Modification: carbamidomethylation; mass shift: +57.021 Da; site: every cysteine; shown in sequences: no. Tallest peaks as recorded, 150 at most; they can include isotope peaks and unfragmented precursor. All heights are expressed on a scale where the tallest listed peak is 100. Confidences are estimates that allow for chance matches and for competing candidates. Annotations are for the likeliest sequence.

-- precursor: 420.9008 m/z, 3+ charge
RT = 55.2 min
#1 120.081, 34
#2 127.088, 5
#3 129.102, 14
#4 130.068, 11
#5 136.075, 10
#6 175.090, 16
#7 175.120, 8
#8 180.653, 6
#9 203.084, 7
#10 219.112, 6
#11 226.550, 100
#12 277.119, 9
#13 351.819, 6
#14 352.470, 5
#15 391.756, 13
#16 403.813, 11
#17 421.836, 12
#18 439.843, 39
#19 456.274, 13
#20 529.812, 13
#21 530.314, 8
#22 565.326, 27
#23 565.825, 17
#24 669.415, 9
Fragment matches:
| m/z | ion |
|---|---|
| 175.120 | y1 |
| 669.415 | y6 |
| 391.756 | y7²⁺ |
| 456.274 | y8²⁺ |
| 529.812 | y9²⁺ |
| 565.326 | y10²⁺ |
| 203.084 | b2 |
| 175.090 | a2 |
| 120.081 | imm F |
| 530.314 | y9²⁺ isotope |
| 565.825 | y10²⁺ isotope |
Hits:
#1 MAFEIALGRPR, almost certain, 99%
Modified residues: none; Molecular formula: C56H93N17O14S; Calculated mass: 1259.6809 Da; Backbone bonds with an ion: 6 of 10; Precursor neutral mass: 1259.681 Da

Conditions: Source species: Fomitopsis pinicola. Digest: trypsin. MS instrument: Orbitrap Exploris 480.